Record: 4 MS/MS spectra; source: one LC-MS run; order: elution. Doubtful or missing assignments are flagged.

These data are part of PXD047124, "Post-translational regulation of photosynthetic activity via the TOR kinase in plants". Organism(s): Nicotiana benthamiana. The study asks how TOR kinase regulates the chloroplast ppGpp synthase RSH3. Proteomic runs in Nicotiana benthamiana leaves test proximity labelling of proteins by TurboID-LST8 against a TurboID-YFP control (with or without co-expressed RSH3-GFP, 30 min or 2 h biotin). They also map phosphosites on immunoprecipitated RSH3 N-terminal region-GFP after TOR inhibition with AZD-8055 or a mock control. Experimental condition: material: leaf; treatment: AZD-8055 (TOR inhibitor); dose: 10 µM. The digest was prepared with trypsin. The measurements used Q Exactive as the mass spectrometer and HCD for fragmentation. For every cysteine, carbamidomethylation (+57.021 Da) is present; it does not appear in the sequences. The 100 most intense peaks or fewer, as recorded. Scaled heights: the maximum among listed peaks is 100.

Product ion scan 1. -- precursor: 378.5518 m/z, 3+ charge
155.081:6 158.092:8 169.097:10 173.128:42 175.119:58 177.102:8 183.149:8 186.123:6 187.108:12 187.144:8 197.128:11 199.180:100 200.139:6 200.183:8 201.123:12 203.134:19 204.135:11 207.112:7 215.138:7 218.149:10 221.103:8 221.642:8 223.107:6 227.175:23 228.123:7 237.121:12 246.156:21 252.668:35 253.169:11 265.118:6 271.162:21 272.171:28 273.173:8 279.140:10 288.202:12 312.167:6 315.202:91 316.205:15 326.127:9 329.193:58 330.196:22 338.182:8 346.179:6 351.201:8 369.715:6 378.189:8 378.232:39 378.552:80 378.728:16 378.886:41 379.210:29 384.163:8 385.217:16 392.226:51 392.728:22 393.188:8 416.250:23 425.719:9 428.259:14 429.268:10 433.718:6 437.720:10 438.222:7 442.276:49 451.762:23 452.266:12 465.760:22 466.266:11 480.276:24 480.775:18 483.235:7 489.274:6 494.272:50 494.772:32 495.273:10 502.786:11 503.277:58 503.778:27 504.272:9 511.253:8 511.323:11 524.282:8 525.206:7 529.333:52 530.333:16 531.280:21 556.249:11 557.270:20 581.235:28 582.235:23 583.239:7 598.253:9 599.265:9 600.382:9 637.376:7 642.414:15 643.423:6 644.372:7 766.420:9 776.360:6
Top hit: RLDRIEFGK 95%
PTMs: none; Precursor error: -1.5 ppm
Peak identities: y3 = 351.201 | y8++ = 489.274 | b3 = 385.217 | b4++ = 271.162 | b6++ = 392.226 | b7++ = 465.760 | b8++ = 494.272 | y2-H2O = 186.123 | y2-NH3 = 187.108 | b5-NH3 = 637.376 | b6-NH3 = 766.420 | parent+++ = 378.552 | parent+++ 13C = 378.886 | b6++ 13C = 392.728 | b7++ 13C = 466.266 | b8++ 13C = 494.772 | b8++ 13C2 = 495.273

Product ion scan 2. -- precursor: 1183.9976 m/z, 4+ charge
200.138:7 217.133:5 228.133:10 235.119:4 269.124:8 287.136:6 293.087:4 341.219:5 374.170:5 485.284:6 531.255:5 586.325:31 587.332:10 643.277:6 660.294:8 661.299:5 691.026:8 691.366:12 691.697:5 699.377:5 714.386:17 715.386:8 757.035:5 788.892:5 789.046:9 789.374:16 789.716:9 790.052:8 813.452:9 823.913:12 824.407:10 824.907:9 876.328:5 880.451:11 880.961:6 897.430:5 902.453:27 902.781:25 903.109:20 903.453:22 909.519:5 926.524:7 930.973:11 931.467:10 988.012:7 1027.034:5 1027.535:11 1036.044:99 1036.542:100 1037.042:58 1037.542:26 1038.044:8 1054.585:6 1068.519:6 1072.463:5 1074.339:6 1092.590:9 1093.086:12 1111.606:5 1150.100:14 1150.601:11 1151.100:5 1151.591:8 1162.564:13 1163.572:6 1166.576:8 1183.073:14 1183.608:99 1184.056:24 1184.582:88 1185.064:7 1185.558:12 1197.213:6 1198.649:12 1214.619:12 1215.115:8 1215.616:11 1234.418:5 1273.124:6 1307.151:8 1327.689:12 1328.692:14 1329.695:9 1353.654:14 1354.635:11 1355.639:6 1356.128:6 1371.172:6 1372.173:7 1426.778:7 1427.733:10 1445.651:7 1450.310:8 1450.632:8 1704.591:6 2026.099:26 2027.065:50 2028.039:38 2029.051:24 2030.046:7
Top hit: no reliable match

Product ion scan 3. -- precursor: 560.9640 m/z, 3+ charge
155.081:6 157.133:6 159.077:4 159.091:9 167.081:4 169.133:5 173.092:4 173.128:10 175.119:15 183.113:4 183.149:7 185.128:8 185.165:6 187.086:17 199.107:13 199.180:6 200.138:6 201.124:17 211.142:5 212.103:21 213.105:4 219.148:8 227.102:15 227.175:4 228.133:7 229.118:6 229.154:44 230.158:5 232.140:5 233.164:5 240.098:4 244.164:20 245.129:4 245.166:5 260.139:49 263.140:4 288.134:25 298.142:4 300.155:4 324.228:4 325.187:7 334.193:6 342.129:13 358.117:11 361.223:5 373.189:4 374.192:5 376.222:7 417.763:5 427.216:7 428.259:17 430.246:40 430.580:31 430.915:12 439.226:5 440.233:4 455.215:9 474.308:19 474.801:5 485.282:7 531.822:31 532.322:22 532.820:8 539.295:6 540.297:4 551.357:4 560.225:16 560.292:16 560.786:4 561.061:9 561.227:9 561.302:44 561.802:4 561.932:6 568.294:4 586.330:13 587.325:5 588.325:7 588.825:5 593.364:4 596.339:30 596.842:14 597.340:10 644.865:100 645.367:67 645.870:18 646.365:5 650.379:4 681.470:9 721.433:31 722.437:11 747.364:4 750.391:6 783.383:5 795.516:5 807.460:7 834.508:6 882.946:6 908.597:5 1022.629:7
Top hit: unidentified

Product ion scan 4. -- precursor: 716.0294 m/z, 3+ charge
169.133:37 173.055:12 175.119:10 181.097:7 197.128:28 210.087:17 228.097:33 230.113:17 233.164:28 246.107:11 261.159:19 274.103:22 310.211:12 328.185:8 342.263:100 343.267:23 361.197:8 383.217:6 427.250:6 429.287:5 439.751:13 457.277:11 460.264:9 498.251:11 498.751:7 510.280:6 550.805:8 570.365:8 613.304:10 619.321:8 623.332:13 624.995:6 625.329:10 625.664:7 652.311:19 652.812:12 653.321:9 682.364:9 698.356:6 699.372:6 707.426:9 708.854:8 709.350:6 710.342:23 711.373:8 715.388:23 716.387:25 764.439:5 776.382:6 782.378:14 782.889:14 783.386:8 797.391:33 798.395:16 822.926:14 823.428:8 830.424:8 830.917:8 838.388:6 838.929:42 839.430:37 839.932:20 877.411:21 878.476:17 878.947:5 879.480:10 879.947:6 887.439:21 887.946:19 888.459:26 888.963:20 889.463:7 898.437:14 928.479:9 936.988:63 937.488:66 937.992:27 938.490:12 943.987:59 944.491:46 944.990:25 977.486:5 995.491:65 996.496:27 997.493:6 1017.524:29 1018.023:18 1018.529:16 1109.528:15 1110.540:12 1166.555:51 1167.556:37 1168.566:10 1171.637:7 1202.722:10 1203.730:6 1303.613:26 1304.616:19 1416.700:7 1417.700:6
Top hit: unidentified